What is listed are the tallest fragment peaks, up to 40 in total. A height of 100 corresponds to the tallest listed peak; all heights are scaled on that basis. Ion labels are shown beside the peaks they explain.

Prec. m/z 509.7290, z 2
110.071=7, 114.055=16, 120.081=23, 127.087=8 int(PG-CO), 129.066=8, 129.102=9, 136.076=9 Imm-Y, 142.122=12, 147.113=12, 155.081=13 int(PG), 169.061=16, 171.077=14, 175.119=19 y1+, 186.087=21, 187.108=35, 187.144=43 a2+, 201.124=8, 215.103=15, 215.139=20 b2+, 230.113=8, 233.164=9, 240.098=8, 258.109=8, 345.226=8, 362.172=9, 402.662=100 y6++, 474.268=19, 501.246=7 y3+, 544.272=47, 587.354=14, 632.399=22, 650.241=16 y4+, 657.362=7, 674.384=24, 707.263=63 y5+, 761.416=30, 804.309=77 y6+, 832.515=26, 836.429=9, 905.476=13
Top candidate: LTPGC(mmts)YYR (very strong)
Modified residues: methylthio (MMTS) blocking on C5
Molecular formula: C45H67N11O12S2
Calculated monoisotopic mass: 1017.4412 Da
Precursor mass error: +2.2 ppm
Intensity explained: 45%
Bond coverage: 5 of 7
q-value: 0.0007
Source protein: Fibronectin type III domain containing 3a (Fndc3a, A0A8I6AXU9)
Protein positions: 648-655
Taxon: Rattus norvegicus
Observed mass: 1017.443 Da
Residues the ladder does not order: L1-T2

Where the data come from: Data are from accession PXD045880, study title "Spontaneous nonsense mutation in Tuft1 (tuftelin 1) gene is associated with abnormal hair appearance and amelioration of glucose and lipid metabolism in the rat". The sample derives from Rattus norvegicus. Liver powder solubilised in 1% SDS, reduced with TCEP, alkylated with MMTS, SP4 cleanup, Lys-C/trypsin digestion, C18 desalting; 50 cm C18 nanoLC, 120 min gradient, Orbitrap Exploris 480 DDA with FAIMS (-40/-60 V). Sample conditions: strain: BXH6 recombinant inbred; material: liver; genotype: Tuft1 nonsense mutant. Proteins were cut into peptides with trypsin. Fragment spectra were generated by HCD and measured on Orbitrap Exploris 480.